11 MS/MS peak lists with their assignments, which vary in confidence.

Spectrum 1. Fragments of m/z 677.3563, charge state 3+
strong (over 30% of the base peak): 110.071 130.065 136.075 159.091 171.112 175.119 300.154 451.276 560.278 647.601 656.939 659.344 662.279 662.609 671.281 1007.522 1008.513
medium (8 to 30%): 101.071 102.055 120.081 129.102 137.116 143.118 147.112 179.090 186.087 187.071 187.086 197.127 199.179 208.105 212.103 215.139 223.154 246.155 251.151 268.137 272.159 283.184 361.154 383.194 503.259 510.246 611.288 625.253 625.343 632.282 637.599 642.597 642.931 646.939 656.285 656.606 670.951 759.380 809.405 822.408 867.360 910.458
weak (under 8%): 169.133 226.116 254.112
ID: LGELTMQLHPVADSSPAGAK(+8)
P(correct): 85%
Other possibilities: none
PTMs: a heavy SILAC label on K20
Labelled peaks:
y11	1007.522
b2	171.112
immonium H	110.071
b3	300.154
y5	451.276
immonium E	102.055
y1-H2O	137.116
immonium Q	101.071
y3	283.184
a2	143.118
internal TMQ	361.154
a3	272.159
internal MQLH	510.246
y10	910.458
y16²⁺	809.405
b9-H2O²⁺	503.259
y7	625.343
internal PVAD	383.194
internal PAG	226.116

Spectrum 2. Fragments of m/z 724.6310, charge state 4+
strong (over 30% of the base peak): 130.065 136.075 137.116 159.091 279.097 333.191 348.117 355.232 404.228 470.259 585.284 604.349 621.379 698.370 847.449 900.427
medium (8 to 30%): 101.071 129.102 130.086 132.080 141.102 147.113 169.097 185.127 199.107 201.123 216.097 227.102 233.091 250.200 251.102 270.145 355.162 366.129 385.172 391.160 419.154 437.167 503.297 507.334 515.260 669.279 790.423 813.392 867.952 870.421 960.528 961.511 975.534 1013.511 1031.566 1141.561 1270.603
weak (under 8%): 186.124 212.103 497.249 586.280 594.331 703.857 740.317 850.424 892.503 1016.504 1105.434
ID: K(+8)GISLNPEQWSQLK(+8)EQISDIDDAVR(+10)
P(correct): 99%
Other possibilities: none
PTMs: a heavy SILAC label on K1, a heavy SILAC label on K14 and a heavy SILAC label on R25
Labelled peaks:
immonium W	159.091
b6	621.379
y8	900.427
b6-NH3	604.349
y5	585.284
y3	355.232
y6	698.370
y4	470.259
y7	813.392
immonium Q	101.071
y1	185.127
internal PEQ	355.162
b9	975.534
y9	1013.511
b5	507.334
y11	1270.603
y15²⁺	867.952
y10	1141.561
internal WSQL	515.260
y12²⁺	703.857
y17-NH3²⁺	1016.504

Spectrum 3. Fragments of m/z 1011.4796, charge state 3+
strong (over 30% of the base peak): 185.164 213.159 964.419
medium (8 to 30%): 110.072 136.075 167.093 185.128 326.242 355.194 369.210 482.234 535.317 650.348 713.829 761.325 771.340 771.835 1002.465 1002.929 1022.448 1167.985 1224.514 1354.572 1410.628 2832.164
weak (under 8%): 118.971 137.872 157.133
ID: LVIASTLYEDGTLDDGEYNPTDDR(+10)PSR(+10)
P(correct): 90%
Other possibilities: none
PTMs: a heavy SILAC label on R24 and a heavy SILAC label on R27
Labelled peaks:
b2	213.159
a2	185.164
y17²⁺	964.419
b3	326.242
y20²⁺	1167.985
y12²⁺	713.829
y4	535.317
y5	650.348
y1	185.128
y25²⁺	1410.628
y3	369.210
y8²⁺	482.234
immonium Y	136.075
y13²⁺	771.340

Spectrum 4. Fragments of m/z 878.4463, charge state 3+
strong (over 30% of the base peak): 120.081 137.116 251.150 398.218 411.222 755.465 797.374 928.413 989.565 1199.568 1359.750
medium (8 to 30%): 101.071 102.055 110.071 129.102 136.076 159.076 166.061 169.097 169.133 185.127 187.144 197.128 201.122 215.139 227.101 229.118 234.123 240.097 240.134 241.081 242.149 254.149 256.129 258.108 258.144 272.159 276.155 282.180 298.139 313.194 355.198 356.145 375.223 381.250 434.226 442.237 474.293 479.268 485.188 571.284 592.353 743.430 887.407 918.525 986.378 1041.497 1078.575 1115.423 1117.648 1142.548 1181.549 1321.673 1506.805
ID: LK(+8)NDIEEQETLLGTIMPEEESAK(+8)
P(correct): 99%
Other possibilities: none
PTMs: a heavy SILAC label on K2 and a heavy SILAC label on K23
Labelled peaks:
y7	797.374
y8	928.413
y1-H2O	137.116
y11	1199.568
immonium E	102.055
internal LGT-H2O	254.149
immonium Q	101.071
y9	1041.497
y3	313.194
internal PEEE	485.188
internal PEE	356.145
b4	479.268
y5	571.284
y10	1142.548
y4	442.237
b11	1321.673
internal LGT	272.159
b5	592.353
y11-H2O	1181.549

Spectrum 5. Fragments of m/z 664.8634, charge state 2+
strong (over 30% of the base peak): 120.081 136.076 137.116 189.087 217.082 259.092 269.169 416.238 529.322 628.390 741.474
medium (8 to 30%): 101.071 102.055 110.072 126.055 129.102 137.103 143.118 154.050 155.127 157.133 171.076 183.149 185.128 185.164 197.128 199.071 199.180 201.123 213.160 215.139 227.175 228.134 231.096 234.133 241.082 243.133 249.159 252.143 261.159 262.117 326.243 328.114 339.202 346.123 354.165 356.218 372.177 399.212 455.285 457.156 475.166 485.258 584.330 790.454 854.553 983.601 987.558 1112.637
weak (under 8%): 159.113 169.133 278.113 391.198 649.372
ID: SEEELLVIFNK(+8)
P(correct): 99%
Other possibilities: none
PTMs: a heavy SILAC label on K11
Labelled peaks:
a2	189.087
b2	217.082
y3	416.238
y2	269.169
y4	529.322
y1-H2O	137.116
immonium F	120.081
internal EE	259.092
y5	628.390
y6	741.474
immonium E	102.055
b3	346.123
y1	155.127
internal LV	213.160
internal EE-H2O	241.082
internal LLV	326.243
internal EEL	372.177
internal LL	227.175
b4	475.166
internal LV-CO	185.164
y7	854.553
internal EL	243.133
internal EL-CO	215.139
internal LL-CO	199.180
y2-NH3	252.143
internal EEL-H2O	354.165
internal ELL	356.218
b2-H2O	199.071
b3-H2O	328.114
y8	983.601
y9	1112.637
internal FN	262.117
b4-H2O	457.156
internal ELLV	455.285
internal IF	261.159
internal EELL	485.258
internal EE-CO	231.096
y3-NH3	399.212

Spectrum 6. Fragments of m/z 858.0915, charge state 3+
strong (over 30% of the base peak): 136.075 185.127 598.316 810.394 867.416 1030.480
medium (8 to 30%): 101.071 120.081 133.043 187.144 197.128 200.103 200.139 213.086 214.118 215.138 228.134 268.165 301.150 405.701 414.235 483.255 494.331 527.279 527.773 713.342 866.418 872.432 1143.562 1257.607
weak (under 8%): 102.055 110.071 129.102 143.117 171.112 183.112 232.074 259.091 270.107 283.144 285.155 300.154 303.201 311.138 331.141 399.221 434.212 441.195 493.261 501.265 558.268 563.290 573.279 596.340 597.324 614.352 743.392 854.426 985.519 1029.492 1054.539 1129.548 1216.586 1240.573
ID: ITAQSIEELC(cam)AVNLYGPDAQVDR(+10)
P(correct): 99%
Other possibilities: none
PTMs: carbamidomethylation on C10 and a heavy SILAC label on R23
Labelled peaks:
y8	867.416
y9	1030.480
y5	598.316
y1	185.127
y7	810.394
immonium Y	136.075
y11	1257.607
immonium C(cam)	133.043
b2	215.138
b8	872.432
internal NL-CO	200.139
y10	1143.562
y7²⁺	405.701
b2-H2O	197.128
y6	713.342
b3-H2O	268.165
internal VN	214.118
a2	187.144
internal TAQ	301.150
b5-H2O	483.255
internal NL	228.134
b4	414.235
y4	527.279
internal AQ	200.103
immonium Q	101.071
internal PD	213.086
b5	501.265
y3	399.221
b6	614.352
y2	300.154
b9	985.519
b8-H2O	854.426
internal AV-CO	143.117
internal C(cam)A	232.074
internal AV	171.112
y8²⁺	434.212
b7	743.392
internal EE	259.091
internal C(cam)AV	331.141
internal AVN	285.155
b6-H2O	596.340
b11	1216.586
y11-NH3	1240.573
immonium E	102.055
internal GPD	270.107
b6-NH3	597.324

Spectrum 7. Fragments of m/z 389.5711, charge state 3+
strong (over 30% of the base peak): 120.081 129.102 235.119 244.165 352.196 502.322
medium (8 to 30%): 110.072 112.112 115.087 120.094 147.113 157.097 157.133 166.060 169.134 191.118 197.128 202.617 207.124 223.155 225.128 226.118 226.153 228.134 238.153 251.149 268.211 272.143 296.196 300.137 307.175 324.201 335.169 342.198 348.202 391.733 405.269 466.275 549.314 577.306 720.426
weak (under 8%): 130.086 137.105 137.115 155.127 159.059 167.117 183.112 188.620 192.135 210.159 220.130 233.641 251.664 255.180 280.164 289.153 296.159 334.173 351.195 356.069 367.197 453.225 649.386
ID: (+26)-IC(cam)SKPVVLPK
P(correct): 35%
Other possibilities: none
Labelled peaks:
y1-H2O	129.102
y2	244.165
a2	272.143
a1	112.112
y1	147.113
b2	300.137
y2-H2O	226.153
y1-NH3	130.086

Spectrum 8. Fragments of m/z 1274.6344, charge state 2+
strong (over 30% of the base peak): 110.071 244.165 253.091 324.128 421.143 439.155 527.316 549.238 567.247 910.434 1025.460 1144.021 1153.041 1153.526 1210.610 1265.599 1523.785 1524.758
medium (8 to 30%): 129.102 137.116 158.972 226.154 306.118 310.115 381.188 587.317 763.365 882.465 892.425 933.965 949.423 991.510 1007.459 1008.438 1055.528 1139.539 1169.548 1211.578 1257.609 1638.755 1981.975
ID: EGHDKPVFN(deam)GAGKPHSSTSSPSVPK
P(correct): 90%
Other possibilities: none
PTMs: deamidation on N9
Labelled peaks:
b9	1025.460
y16	1523.785
b4	439.155
b5	567.247
y12	1210.610
b5-H2O	549.238
b4-H2O	421.143
immonium H	110.071
b11	1153.526
b3	324.128
y5	527.316
prec-H2O²⁺	1265.599
b23-H2O²⁺	1144.021
b8	910.434
y2	244.165
b23²⁺	1153.041
internal HD	253.091
y19-H2O²⁺	933.965
y1-H2O	129.102
b3-H2O	306.118
b7	763.365
b9-NH3	1008.438
y21²⁺	1055.528
internal HDK	381.188
b9-H2O	1007.459
y20²⁺	991.510
y20	1981.975
b8-H2O	892.425
y2-H2O	226.154
internal GHD	310.115

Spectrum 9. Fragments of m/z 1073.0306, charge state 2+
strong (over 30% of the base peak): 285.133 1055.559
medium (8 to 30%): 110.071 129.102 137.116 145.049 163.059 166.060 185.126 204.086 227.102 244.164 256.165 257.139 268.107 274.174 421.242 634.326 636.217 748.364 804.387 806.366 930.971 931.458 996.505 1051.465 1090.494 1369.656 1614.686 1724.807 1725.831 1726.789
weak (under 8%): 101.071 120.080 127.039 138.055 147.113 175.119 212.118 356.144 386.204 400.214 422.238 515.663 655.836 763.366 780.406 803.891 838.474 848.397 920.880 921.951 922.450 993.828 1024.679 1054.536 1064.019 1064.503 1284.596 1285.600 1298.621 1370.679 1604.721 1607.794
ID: FHK(+8)PEEANEPPLNPHGSAR(+10)
P(correct): 99%
Other possibilities: none
PTMs: a heavy SILAC label on K3 and a heavy SILAC label on R19
Labelled peaks:
b2	285.133
y10	1055.559
y16	1724.807
y6	634.326
a2	257.139
internal HK(+8)	274.174
b3	421.242
y17²⁺	930.971
immonium H	110.071
y1	185.126
y2	256.165
y7	748.364
b9	1090.494
internal PE	227.102
prec-NH3²⁺	1064.503
y17-NH3²⁺	922.450
internal PEE	356.144
b11 M+1	1285.600
y4	400.214
prec-H2O²⁺	1064.019
b11	1284.596
internal PPLN	422.238
immonium F	120.080
y17-H2O²⁺	921.951

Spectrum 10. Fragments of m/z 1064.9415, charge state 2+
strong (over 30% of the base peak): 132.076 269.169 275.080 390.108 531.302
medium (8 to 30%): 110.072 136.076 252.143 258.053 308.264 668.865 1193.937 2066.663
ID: NC(cam)DYQQEADNSC(cam)IYVNK(+8)
P(correct): 90%
Other possibilities: none
PTMs: carbamidomethylation on C2, carbamidomethylation on C12 and a heavy SILAC label on K17
Labelled peaks:
b2	275.080
b3	390.108
y4	531.302
y2	269.169
y2-NH3	252.143
b2-NH3	258.053
immonium Y	136.076

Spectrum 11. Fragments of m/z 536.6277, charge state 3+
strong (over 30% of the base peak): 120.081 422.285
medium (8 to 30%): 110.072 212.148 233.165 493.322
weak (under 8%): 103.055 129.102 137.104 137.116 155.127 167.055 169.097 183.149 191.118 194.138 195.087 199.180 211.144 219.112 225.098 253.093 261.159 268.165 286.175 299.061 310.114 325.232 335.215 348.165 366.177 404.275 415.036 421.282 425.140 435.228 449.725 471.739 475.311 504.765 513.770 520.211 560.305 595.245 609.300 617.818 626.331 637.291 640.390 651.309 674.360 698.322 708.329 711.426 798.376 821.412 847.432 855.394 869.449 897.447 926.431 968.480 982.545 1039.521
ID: FLLDHGDVAFAPLGK(+8)
P(correct): 99%
Other possibilities: none
PTMs: a heavy SILAC label on K15
Labelled peaks:
immonium F	120.081
y4	422.285
y2	212.148
a2	233.165
immonium H	110.072
y5	493.322
internal PL-CO	183.149
b7	798.376
y1-H2O	137.116
internal PL	211.144
y3	325.232
y11²⁺	560.305
y6	640.390
b9	968.480
b2	261.159
internal DHG	310.114
internal AF-CO	191.118
y2-H2O	194.138
b8	897.447
internal DH	253.093
y7	711.426
y1	155.127
internal PLG	268.165
internal DHGD	425.140
y10	982.545
internal AF	219.112
internal LDH	366.177
y4-H2O	404.275
y12-NH3²⁺	609.300
y13²⁺	674.360
y12²⁺	617.818
internal HG	195.087
a8	869.449
internal AP	169.097
internal DH-CO	225.098
b5	626.331

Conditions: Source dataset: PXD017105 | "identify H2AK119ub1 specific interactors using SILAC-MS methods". The sample analysed here came from Homo sapiens. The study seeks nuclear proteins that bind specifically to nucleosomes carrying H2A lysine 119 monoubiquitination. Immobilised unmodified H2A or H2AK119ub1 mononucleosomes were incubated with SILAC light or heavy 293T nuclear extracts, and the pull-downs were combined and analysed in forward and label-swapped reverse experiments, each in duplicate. Digestion was done with trypsin. Spectra from Q Exactive, fragmentation method HCD.